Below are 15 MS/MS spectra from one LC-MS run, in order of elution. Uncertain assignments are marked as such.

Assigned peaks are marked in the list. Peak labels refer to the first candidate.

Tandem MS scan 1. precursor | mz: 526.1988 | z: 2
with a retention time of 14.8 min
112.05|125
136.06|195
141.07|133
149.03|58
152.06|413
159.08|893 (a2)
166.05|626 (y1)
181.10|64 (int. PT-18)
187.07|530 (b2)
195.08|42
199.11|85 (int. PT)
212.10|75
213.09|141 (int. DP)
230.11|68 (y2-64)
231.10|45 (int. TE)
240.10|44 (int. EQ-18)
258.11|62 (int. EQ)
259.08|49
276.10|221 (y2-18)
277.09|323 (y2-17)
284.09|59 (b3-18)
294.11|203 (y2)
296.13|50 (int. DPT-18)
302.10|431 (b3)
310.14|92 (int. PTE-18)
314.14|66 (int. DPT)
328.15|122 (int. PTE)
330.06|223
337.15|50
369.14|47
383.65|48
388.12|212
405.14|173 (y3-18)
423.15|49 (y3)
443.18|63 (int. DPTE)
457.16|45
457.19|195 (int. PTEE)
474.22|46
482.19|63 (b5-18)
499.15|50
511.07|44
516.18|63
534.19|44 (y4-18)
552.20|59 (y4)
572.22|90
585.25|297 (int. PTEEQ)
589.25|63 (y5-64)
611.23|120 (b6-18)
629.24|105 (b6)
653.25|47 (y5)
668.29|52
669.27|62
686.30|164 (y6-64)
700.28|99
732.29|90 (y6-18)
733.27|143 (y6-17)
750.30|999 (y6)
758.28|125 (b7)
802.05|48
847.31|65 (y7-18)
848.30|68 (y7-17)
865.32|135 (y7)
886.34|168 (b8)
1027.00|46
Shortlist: {"DADPTEEQM(+15.99)": "very strong"}
Mass error: +1.8 ppm; From protein: Telomeric repeat-binding factor 1 (TERF1, P54274); Organism: Homo sapiens

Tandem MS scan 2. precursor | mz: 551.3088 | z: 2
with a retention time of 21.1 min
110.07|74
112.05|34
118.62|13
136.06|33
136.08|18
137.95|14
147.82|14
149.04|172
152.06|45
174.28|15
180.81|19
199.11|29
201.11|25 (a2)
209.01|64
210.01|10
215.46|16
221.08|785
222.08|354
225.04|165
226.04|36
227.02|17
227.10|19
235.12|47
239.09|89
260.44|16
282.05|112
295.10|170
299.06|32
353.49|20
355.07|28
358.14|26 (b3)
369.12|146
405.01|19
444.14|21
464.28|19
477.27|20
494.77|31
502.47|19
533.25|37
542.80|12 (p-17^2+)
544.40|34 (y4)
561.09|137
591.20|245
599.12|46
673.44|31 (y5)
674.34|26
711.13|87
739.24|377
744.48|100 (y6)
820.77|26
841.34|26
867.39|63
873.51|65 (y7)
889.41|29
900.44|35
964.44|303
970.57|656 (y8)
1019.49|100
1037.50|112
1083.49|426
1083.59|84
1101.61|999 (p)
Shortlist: {"MPEAEKRKL": "strong"}
Mass error: +1.7 ppm; From protein: Peroxisome proliferator-activated receptor delta (PPARD, Q03181); Organism: Homo sapiens

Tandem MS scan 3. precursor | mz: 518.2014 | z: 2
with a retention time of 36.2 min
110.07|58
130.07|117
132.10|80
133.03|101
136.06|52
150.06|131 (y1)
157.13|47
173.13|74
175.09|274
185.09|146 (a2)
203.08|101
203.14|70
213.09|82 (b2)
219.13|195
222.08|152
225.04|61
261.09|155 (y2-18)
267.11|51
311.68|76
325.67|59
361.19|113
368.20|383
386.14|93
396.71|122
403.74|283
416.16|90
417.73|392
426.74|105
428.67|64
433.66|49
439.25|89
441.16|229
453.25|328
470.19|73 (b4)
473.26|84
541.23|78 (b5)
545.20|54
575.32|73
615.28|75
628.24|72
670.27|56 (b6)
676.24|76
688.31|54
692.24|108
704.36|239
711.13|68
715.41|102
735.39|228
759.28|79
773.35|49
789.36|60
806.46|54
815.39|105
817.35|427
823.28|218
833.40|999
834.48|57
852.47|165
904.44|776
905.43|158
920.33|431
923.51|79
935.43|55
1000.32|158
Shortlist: {"DPQEAESEM": "strong"}
Mass error: +1.9 ppm; From protein: Rab-like protein 6 (RABL6, Q3YEC7); Organism: Homo sapiens
Probable co-eluting peptide: MAEERAESL (2+, m/z 518.24): y1 132.10, b2 203.08, y2 219.13, y5 575.32, b6 688.31, y6 704.36, b7 817.35, y7 833.40, y8 904.44

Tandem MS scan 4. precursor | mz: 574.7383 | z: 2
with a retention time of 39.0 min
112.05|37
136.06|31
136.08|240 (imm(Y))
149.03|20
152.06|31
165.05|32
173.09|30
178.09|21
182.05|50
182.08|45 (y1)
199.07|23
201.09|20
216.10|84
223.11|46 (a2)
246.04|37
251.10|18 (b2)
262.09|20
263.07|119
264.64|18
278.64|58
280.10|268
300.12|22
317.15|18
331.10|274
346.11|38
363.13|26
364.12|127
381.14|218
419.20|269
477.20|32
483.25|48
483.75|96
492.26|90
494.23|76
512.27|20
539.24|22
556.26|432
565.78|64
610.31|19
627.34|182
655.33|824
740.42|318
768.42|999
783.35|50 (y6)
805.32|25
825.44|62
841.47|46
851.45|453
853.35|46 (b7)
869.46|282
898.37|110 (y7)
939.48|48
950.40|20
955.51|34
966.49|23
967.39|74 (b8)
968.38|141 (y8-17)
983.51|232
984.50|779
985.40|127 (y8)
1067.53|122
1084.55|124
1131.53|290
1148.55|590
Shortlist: {"YSDMREANY": "strong"}
Mass error: +1.4 ppm
Probable co-eluting peptide: RFDHVITNM(+15.99) (2+, m/z 574.78): y2 280.10, y3 381.14, b3 419.20, y4 494.23, b4 556.26, b5 655.33, b6 768.42, b7 869.46, b8 983.51

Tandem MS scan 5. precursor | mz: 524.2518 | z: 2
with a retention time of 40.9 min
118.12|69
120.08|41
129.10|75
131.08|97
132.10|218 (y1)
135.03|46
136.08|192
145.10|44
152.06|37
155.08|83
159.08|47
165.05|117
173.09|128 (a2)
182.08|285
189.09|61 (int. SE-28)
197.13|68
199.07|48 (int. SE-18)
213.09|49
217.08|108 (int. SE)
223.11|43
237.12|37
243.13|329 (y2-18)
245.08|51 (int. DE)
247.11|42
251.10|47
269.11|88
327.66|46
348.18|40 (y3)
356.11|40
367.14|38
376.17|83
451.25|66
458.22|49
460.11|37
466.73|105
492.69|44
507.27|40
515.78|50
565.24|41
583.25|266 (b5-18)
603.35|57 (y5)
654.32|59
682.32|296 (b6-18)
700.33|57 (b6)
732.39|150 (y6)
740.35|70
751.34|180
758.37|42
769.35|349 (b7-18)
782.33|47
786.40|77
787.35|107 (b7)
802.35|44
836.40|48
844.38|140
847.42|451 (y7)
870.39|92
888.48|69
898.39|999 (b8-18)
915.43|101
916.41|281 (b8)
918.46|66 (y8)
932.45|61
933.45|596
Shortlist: {"EADERVSEL": "moderate", "EADREVSEI": "very weak"}
More than one sequence is compatible with the scan.

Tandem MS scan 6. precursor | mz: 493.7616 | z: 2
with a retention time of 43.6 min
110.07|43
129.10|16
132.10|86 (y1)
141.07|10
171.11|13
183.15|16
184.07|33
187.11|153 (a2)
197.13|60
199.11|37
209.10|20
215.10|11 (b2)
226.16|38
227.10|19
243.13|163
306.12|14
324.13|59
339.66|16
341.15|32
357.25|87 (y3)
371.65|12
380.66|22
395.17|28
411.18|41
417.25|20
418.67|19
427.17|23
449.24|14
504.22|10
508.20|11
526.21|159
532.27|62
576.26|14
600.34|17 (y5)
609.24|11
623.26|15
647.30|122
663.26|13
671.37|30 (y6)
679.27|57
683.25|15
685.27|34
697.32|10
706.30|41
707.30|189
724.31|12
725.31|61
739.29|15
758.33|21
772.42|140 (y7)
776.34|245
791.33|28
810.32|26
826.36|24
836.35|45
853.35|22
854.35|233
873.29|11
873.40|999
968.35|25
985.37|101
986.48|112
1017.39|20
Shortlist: {"DVTAQDPKL": "strong"}
Mass error: +0.6 ppm; From protein: Splicing factor 3B subunit 2 (SF3B2, Q13435); Organism: Homo sapiens

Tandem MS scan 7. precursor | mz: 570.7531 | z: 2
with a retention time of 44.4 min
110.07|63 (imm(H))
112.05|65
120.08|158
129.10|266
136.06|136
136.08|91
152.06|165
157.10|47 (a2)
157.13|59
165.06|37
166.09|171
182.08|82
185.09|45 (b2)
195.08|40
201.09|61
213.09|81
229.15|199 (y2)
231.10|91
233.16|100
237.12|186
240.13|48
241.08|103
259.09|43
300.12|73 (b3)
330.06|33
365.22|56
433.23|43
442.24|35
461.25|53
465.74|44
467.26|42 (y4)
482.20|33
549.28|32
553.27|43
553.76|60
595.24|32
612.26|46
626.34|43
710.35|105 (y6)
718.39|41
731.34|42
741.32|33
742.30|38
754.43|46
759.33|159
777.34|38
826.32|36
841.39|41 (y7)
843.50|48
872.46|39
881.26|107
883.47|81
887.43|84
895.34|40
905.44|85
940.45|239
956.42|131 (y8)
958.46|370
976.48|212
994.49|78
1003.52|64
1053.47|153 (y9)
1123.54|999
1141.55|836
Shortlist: {"SPDMNETHPL": "strong"}
Mass error: -0.1 ppm; From protein: General transcription factor 3C polypeptide 2 (GTF3C2, Q8WUA4); Organism: Homo sapiens
Probable co-eluting peptide: EEEKNFKAF (2+, m/z 571.28): y1 166.09, y2 237.12, b2 259.09, y3 365.22, y6 754.43, b6 777.34, y7 883.47, b7 905.44, b8 976.48

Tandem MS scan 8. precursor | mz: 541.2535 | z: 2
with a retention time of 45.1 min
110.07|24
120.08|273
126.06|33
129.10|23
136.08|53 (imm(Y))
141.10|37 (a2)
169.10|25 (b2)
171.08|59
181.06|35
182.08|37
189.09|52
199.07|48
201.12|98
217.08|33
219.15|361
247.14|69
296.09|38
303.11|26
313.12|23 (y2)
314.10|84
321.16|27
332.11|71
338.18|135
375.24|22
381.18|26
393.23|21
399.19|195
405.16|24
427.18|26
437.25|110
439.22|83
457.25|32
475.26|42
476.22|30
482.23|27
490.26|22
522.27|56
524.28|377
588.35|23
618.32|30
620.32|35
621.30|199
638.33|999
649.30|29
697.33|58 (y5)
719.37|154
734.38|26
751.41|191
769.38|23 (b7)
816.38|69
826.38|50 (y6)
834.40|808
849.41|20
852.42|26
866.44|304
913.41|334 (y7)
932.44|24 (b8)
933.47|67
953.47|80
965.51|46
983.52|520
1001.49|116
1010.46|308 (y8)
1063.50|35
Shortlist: {"APSEERVYM": "strong"}
Mass error: +1.3 ppm; From protein: Renin receptor (ATP6AP2, O75787); Organism: Homo sapiens
Probable co-eluting peptide: ESDINSVRY (2+, m/z 541.76): y1 182.08, b2 217.08, b3 332.11, y2 338.18, y3 437.25, y4 524.28, y5 638.33, y6 751.41, y7 866.44, y8 953.47

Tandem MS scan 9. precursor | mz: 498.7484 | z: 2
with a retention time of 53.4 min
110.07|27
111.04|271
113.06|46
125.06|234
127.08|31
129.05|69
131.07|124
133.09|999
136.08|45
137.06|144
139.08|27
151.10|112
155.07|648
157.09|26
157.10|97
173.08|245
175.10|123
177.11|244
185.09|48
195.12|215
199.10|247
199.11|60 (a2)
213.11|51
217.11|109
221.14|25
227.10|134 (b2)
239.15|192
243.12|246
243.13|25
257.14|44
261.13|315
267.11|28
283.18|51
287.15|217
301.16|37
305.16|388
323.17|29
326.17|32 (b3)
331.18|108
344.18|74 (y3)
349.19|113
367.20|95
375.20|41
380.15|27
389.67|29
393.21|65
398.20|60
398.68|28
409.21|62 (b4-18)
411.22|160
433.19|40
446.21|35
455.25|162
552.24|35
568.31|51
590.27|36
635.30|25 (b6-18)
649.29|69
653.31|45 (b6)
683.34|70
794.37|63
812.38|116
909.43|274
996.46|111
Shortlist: {"EPVTPEPEV": "strong"}
Mass error: +1.1 ppm; From protein: Thioredoxin domain-containing protein 5 (TXNDC5, Q8NBS9); Organism: Homo sapiens

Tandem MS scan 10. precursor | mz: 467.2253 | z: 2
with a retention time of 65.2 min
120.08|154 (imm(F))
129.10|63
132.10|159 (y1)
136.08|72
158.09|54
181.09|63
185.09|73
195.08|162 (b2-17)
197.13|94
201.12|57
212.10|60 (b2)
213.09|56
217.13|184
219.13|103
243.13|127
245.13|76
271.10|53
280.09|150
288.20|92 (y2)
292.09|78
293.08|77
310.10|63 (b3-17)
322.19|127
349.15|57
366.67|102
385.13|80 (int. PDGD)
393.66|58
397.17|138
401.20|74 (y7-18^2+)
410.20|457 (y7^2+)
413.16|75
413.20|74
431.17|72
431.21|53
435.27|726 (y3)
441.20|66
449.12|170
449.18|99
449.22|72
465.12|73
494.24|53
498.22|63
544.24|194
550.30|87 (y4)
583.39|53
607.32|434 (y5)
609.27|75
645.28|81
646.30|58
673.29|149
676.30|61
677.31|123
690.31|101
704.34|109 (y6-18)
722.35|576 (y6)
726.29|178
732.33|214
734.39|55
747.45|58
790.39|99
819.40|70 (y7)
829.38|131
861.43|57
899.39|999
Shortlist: {"NPDGDFRL": "very strong"}
Mass error: +0.9 ppm; From protein: Sortilin-related receptor (SORL1, Q92673); Organism: Homo sapiens

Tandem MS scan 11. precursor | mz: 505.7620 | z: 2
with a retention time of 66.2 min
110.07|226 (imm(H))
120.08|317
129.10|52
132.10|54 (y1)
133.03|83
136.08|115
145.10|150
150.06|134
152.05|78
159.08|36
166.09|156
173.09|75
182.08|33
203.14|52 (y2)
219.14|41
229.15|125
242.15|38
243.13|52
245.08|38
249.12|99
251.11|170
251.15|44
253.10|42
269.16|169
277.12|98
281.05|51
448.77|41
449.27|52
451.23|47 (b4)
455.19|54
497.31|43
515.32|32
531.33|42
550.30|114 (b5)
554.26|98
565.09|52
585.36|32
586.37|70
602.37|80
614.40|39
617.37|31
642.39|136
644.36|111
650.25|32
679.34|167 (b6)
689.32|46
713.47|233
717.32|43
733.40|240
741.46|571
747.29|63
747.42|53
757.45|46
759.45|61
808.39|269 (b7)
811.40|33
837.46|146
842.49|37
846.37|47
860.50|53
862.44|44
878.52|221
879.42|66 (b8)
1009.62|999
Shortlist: {"HALEVEEAL": "strong"}
Mass error: +1.4 ppm; From protein: Thymidine phosphorylase (TYMP, P19971); Organism: Homo sapiens

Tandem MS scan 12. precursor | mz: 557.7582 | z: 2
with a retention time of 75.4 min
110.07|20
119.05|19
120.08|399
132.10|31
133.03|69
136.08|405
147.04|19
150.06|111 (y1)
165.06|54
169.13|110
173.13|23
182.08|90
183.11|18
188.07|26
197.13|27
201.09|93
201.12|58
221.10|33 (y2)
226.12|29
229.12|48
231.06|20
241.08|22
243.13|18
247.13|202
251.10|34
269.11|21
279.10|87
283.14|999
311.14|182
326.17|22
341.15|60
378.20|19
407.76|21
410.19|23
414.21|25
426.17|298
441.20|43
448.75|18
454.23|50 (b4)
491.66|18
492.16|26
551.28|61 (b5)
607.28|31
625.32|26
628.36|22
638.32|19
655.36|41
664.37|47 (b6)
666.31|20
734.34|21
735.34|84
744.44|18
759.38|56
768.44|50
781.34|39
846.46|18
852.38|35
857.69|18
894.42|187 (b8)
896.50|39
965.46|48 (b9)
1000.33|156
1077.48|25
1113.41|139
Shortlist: {"IPQDPIDDAM": "strong"}
Mass error: +0.6 ppm; From protein: SH3 domain and tetratricopeptide repeat-containing protein 1 (SH3TC1, Q8TE82); Organism: Homo sapiens

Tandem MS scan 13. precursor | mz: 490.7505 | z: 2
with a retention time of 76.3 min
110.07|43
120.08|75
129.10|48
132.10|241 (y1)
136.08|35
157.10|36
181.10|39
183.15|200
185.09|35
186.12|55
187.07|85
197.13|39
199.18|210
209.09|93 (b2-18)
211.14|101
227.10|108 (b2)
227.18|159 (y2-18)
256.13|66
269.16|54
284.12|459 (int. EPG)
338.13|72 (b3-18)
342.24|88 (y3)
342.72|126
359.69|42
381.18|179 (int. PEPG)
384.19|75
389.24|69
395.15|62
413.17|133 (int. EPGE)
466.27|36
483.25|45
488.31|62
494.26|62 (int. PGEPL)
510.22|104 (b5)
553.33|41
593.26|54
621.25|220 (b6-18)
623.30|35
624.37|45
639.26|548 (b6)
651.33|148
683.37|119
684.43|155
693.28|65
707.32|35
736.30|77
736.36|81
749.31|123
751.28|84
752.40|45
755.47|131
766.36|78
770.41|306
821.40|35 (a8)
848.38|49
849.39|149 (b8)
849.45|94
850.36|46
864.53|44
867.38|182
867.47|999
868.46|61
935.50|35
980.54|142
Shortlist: {"EPEPGEPLL": "very strong"}
Mass error: +0.2 ppm; From protein: Selenocysteine-specific elongation factor (EEFSEC, P57772); Organism: Homo sapiens
Probable co-eluting peptide: IPSSLVDHL (2+, m/z 490.77): b2 211.14, y2 269.16, y3 384.19, y4 483.25, y6 683.37, y7 770.41, b8 849.45

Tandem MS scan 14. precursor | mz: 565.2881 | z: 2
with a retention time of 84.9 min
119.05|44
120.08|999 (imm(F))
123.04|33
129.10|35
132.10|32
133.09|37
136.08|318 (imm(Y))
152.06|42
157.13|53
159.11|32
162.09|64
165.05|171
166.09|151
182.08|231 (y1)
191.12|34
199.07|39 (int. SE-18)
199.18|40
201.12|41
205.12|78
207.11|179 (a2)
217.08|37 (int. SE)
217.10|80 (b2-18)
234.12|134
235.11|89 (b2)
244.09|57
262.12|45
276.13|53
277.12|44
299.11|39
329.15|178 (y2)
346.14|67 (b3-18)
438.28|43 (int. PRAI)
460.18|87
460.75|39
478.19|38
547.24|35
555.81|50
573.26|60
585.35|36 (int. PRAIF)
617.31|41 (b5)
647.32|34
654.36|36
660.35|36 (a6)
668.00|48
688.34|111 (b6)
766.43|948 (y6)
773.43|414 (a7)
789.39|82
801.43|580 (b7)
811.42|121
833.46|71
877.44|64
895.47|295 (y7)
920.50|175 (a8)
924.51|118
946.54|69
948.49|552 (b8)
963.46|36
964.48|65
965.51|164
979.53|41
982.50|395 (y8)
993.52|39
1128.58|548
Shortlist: {"FSEPRAIFY": "very strong"}
Mass error: +1.1 ppm; From protein: Serine/threonine-protein kinase N1 (PKN1, Q16512); Organism: Homo sapiens

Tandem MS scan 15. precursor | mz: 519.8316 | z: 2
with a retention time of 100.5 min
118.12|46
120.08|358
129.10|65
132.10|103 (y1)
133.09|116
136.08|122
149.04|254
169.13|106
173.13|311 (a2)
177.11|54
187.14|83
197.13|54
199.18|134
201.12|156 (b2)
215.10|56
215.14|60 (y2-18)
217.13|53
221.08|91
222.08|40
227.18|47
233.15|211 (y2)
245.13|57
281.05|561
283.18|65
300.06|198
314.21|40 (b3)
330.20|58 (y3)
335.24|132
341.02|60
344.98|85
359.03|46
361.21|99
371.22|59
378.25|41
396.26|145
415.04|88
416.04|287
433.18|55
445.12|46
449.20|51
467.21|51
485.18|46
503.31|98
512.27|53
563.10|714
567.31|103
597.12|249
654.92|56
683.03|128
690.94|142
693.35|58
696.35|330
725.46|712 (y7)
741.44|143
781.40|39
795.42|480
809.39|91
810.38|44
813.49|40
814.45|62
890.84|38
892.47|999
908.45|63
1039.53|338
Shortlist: {"SLLPGKLPTL": "very strong"}
Mass error: +0.2 ppm; From protein: WASH complex subunit 2A (WASHC2A, Q641Q2); Organism: Homo sapiens

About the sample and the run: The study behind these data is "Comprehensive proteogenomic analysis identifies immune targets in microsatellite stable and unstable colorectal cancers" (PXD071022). Derived from Homo sapiens. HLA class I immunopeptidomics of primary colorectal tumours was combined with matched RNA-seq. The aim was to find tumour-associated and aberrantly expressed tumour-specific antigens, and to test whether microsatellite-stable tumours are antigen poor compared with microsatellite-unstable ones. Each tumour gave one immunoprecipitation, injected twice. Recorded for this sample: material: primary tumor tissue (rectum); clinical group: rectum adenocarcinoma; extract: HLA class I peptides (W6/32 immunoprecipitation). Enzyme: none (no digestion step). The mass spectrometer was Orbitrap Ascend.